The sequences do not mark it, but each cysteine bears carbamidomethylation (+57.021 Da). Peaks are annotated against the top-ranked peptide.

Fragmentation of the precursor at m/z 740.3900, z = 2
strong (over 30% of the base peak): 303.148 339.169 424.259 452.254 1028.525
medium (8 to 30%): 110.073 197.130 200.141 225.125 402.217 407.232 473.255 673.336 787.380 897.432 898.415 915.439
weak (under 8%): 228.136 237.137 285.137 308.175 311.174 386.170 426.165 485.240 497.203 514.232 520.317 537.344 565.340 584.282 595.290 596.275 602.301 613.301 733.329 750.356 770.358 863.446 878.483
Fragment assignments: 303.148 is y2, 402.217 is y3, 473.255 is y4, 602.301 is y5, 673.336 is y6, 787.380 is y7, 915.439 is y8, 1028.525 is y9, 225.125 is b2, 339.169 is b3, 452.254 is b4, 565.340 is b5, 878.483 is b8, 285.137 is y2-H2O, 770.358 is y7-NH3, 897.432 is y8-H2O, 898.415 is y8-NH3, 197.130 is a2, 311.174 is a3, 424.259 is a4, 537.344 is a5, 200.141 is int LN-CO, 228.136 is int LN, 237.137 is int VH, 308.175 is int AVH, 386.170 is int NAEA, 110.073 is imm(H)
Assignment: [-17.0265]-QLNIIQNAEAVHF 99%
Precursor error: +9.2 ppm
Explained intensity: 89%
From protein: 4-aminobutyrate aminotransferase, mitochondrial (ABAT, P80404)
Location: 61-73
Taxon: Homo sapiens
Measured neutral mass: 1478.765 Da
Residues whose order the peaks leave open: Q1-L2, H12-F13

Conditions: Species of origin: Homo sapiens. MS2 fragmentation method: HCD.